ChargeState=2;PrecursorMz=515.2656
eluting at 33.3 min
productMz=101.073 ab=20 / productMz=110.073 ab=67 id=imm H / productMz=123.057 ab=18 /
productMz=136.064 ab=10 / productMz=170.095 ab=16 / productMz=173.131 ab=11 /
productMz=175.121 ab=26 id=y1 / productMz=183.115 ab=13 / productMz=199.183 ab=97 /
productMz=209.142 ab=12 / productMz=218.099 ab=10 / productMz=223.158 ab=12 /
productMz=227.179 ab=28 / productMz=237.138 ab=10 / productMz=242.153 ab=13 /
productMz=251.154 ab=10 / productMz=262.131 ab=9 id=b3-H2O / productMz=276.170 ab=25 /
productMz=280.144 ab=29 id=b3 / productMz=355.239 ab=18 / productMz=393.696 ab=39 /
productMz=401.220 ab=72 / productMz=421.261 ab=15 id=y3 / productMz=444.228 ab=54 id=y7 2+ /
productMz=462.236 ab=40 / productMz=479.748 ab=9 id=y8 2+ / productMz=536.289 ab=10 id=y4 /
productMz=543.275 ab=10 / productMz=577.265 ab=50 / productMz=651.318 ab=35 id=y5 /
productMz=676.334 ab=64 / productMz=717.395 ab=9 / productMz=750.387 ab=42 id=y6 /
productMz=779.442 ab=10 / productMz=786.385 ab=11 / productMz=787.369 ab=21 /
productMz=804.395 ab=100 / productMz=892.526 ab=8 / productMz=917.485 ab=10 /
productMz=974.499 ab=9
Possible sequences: {"AAHVDDFVR": "high, 99%"}
Elemental formula: C45H68N14O14
Error: +12.3 ppm
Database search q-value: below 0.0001
Precursor neutral mass: 1028.517 Da
Likely also present: IIQVDGETR/2 at m/z 515.79, with b2 227.179, y2 276.170, b3 355.239, y4 462.236, y5 577.265, y6 676.334, y7 804.395, y8 917.485

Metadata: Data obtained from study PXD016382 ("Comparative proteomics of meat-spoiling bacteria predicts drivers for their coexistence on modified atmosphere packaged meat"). Recorded for this sample: material: bacterial cells; medium: meat simulation medium; time: exponential growth phase. The protease here was trypsin. Setup: Q Exactive HF-X, HCD.